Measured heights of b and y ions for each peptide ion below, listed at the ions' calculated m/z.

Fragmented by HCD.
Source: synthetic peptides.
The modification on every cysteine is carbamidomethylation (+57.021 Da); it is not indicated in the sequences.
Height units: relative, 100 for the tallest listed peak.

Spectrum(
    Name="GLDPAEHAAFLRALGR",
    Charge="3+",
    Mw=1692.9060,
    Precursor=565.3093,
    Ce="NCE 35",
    ions={974.59: (0.5, "y9"), 903.55: (0.5, "y8"), 762.41: (18.9, "y14 2+"), 720.33: (0.5, "b7"), 704.89: (100.0, "y13 2+"), 685.45: (0.3, "y6"), 656.37: (33.8, "y12 2+"), 620.85: (32.1, "y11 2+"), 583.27: (1.1, "b6"), 572.36: (0.3, "y5"), 556.33: (43.8, "y10 2+"), 487.80: (18.6, "y9 2+"), 454.23: (0.9, "b5"), 452.28: (6.5, "y8 2+"), 416.76: (1.9, "y7 2+"), 416.26: (2.4, "y4"), 383.19: (1.3, "b4"), 345.22: (0.6, "y3"), 343.23: (0.5, "y6 2+"), 286.68: (0.5, "y5 2+"), 286.14: (10.9, "b3"), 232.14: (1.0, "y2"), 175.12: (4.0, "y1"), 171.11: (25.1, "b2")}
)

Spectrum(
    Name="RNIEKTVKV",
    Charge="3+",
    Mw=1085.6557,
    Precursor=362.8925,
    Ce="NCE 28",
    ions={841.49: (20.8, "b7"), 742.42: (28.9, "b6"), 641.37: (40.9, "b5"), 574.39: (23.0, "y5"), 513.28: (73.7, "b4"), 485.30: (83.0, "b8 2+"), 446.30: (18.7, "y4"), 421.25: (100.0, "b7 2+"), 384.24: (60.0, "b3"), 371.71: (55.5, "b6 2+"), 345.25: (11.3, "y3"), 271.15: (49.2, "b2"), 246.18: (39.3, "y2"), 173.13: (15.7, "y3 2+"), 118.09: (48.7, "y1")}
)

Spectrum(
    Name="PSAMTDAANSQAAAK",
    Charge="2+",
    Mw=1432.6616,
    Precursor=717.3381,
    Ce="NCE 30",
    ions={1336.62: (34.6, "y14"), 1249.58: (36.5, "y13"), 1178.55: (36.4, "y12"), 1145.49: (4.0, "b12"), 1047.51: (89.0, "y11"), 946.46: (57.4, "y10"), 859.36: (3.9, "b9"), 831.43: (47.9, "y9"), 760.39: (39.7, "y8"), 745.32: (7.1, "b8"), 689.36: (27.6, "y7"), 674.28: (8.5, "b7"), 625.30: (2.6, "y13 2+"), 603.24: (17.7, "b6"), 589.78: (3.2, "y12 2+"), 575.31: (15.4, "y6"), 488.28: (6.8, "y5"), 488.22: (9.0, "b5"), 387.17: (28.1, "b4"), 360.22: (19.1, "y4"), 289.19: (15.3, "y3"), 256.13: (100.0, "b3"), 218.15: (18.7, "y2"), 185.09: (41.9, "b2"), 147.11: (15.5, "y1")}
)

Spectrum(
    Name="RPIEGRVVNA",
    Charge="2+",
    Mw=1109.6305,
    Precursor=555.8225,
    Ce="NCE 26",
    ions={954.54: (100.0, "y9"), 615.36: (40.4, "y6"), 511.30: (42.5, "b9 2+"), 496.29: (34.7, "b4"), 477.77: (17.2, "y9 2+"), 454.28: (7.7, "b8 2+"), 404.74: (10.9, "b7 2+"), 355.21: (9.5, "b6 2+"), 254.16: (5.2, "b2"), 204.10: (19.2, "y2")}
)

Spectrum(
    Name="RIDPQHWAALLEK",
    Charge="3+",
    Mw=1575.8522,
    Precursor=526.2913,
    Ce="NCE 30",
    ions={1075.54: (1.2, "b9"), 967.54: (13.9, "y8"), 830.48: (36.6, "y7"), 747.39: (21.9, "b6"), 715.88: (7.5, "b12 2+"), 651.36: (5.8, "b11 2+"), 644.40: (36.8, "y6"), 610.33: (61.5, "b5"), 596.83: (38.3, "y10 2+"), 594.82: (28.4, "b10 2+"), 573.36: (10.1, "y5"), 538.28: (64.1, "b9 2+"), 502.76: (29.2, "b8 2+"), 502.32: (3.8, "y4"), 484.27: (23.7, "y8 2+"), 482.27: (2.8, "b4"), 467.24: (18.5, "b7 2+"), 415.74: (1.2, "y7 2+"), 389.24: (9.2, "y3"), 385.22: (100.0, "b3"), 374.20: (31.3, "b6 2+"), 276.16: (13.6, "y2"), 270.19: (1.3, "b2"), 147.11: (23.5, "y1")}
)

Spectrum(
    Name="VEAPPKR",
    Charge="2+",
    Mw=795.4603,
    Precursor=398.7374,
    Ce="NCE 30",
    ions={697.40: (33.3, "y6"), 568.36: (100.0, "y5"), 497.32: (79.3, "y4"), 400.27: (30.0, "y3"), 349.20: (3.2, "y6 2+"), 300.16: (11.2, "b3"), 284.68: (29.3, "y5 2+"), 249.16: (52.9, "y4 2+"), 229.12: (65.8, "b2"), 175.12: (51.7, "y1")}
)

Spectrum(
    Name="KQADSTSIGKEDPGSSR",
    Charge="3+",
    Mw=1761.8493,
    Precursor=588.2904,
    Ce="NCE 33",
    ions={1132.56: (1.3, "y11"), 1045.53: (1.2, "y10"), 1016.54: (0.4, "b10"), 932.44: (10.2, "y9"), 888.44: (2.4, "b9"), 875.42: (2.3, "y8"), 831.42: (3.4, "b8"), 817.88: (9.6, "y16 2+"), 753.86: (15.9, "y15 2+"), 751.36: (0.3, "b15 2+"), 747.33: (11.2, "y7"), 718.34: (9.3, "b7"), 707.84: (0.2, "b14 2+"), 679.33: (0.3, "b13 2+"), 660.82: (5.3, "y13 2+"), 631.30: (9.7, "b6"), 630.81: (14.5, "b12 2+"), 618.28: (8.8, "y6"), 617.31: (1.9, "y12 2+"), 573.29: (4.1, "b11 2+"), 566.78: (3.3, "y11 2+"), 530.26: (0.9, "b5"), 523.27: (3.3, "y10 2+"), 508.77: (0.5, "b10 2+"), 503.26: (100.0, "y5"), 466.73: (11.2, "y9 2+"), 444.72: (0.2, "b9 2+"), 443.22: (4.1, "b4"), 438.21: (6.5, "y8 2+"), 406.20: (3.1, "y4"), 374.17: (0.3, "y7 2+"), 359.67: (0.3, "b7 2+"), 349.18: (1.2, "y3"), 328.20: (1.9, "b3"), 309.65: (0.7, "y6 2+"), 262.15: (1.5, "y2"), 257.16: (4.2, "b2"), 252.13: (7.8, "y5 2+"), 175.12: (4.0, "y1")}
)

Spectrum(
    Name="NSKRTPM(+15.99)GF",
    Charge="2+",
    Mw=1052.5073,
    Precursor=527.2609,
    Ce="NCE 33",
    ions={939.47: (19.7, "y8"), 888.44: (5.3, "b8"), 852.44: (48.8, "y7"), 831.41: (10.5, "b7"), 724.34: (50.2, "y6"), 684.38: (6.0, "b6"), 587.33: (27.3, "b5"), 568.24: (17.6, "y5"), 470.24: (100.0, "y8 2+"), 467.20: (39.2, "y4"), 444.72: (18.5, "b8 2+"), 426.72: (29.9, "y7 2+"), 416.21: (19.8, "b7 2+"), 370.14: (10.5, "y3"), 294.17: (3.7, "b5 2+"), 223.11: (45.0, "y2"), 202.08: (29.3, "b2"), 166.09: (34.0, "y1")}
)

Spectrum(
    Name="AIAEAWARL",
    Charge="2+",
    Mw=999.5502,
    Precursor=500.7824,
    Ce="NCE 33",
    ions={816.44: (100.0, "y7"), 745.40: (25.3, "y6"), 616.36: (37.1, "y5"), 545.32: (16.8, "y4"), 359.24: (6.3, "y3"), 256.17: (8.1, "b3"), 185.13: (27.5, "b2"), 132.10: (24.1, "y1")}
)

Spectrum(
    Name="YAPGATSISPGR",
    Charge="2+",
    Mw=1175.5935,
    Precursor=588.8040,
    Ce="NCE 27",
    ions={1013.54: (0.2, "y11"), 942.50: (7.1, "y10"), 848.41: (0.1, "b9"), 845.45: (3.9, "y9"), 788.43: (2.2, "y8"), 761.38: (0.1, "b8"), 717.39: (5.3, "y7"), 648.30: (0.1, "b7"), 616.34: (4.5, "y6"), 561.27: (0.3, "b6"), 529.31: (2.6, "y5"), 507.27: (3.1, "y11 2+"), 471.75: (100.0, "y10 2+"), 460.22: (1.1, "b5"), 416.23: (4.5, "y4"), 394.72: (0.1, "y8 2+"), 389.18: (0.4, "b4"), 359.20: (0.1, "y7 2+"), 332.16: (0.2, "b3"), 329.19: (1.9, "y3"), 235.11: (3.2, "b2"), 232.14: (0.1, "y2"), 175.12: (0.2, "y1")}
)

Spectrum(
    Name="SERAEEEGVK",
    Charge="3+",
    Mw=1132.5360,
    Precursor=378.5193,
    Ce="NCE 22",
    ions={888.37: (10.3, "b8"), 702.31: (24.9, "b6"), 690.33: (4.4, "y6"), 573.26: (33.4, "b5"), 561.29: (47.6, "y5"), 523.76: (89.4, "y9 2+"), 459.24: (100.0, "y8 2+"), 444.22: (17.0, "b4"), 432.25: (44.0, "y4"), 416.18: (3.3, "b7 2+"), 373.18: (31.1, "b3"), 351.66: (17.8, "b6 2+"), 303.20: (53.1, "y3"), 287.14: (26.1, "b5 2+"), 246.18: (3.3, "y2"), 222.61: (8.5, "b4 2+"), 217.08: (16.2, "b2"), 147.11: (40.8, "y1")}
)

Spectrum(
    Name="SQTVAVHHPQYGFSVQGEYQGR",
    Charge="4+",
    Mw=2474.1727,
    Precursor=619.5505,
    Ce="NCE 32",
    ions={1305.63: (1.0, "b12"), 1085.55: (4.5, "b10"), 912.44: (1.5, "b17 2+"), 883.93: (1.8, "b16 2+"), 860.44: (9.5, "b8"), 837.38: (29.6, "y7"), 819.90: (4.4, "b15 2+"), 770.37: (36.6, "b14 2+"), 726.85: (26.0, "b13 2+"), 723.38: (4.8, "b7"), 720.35: (1.1, "y19 3+"), 709.33: (100.0, "y6"), 653.32: (29.2, "b12 2+"), 652.30: (15.1, "y5"), 624.81: (10.4, "b11 2+"), 586.32: (2.6, "b6"), 543.28: (12.4, "b10 2+"), 523.26: (57.1, "y4"), 513.92: (1.0, "b14 3+"), 487.25: (4.2, "b5"), 479.25: (1.1, "b9 2+"), 468.73: (0.8, "y8 2+"), 435.88: (1.7, "b12 3+"), 430.72: (0.8, "b8 2+"), 419.20: (4.5, "y7 2+"), 416.21: (2.8, "b4"), 360.20: (25.7, "y3"), 355.17: (1.9, "y6 2+"), 317.15: (13.5, "b3"), 262.13: (6.3, "y4 2+"), 232.14: (26.2, "y2"), 216.10: (31.3, "b2"), 175.12: (11.4, "y1")}
)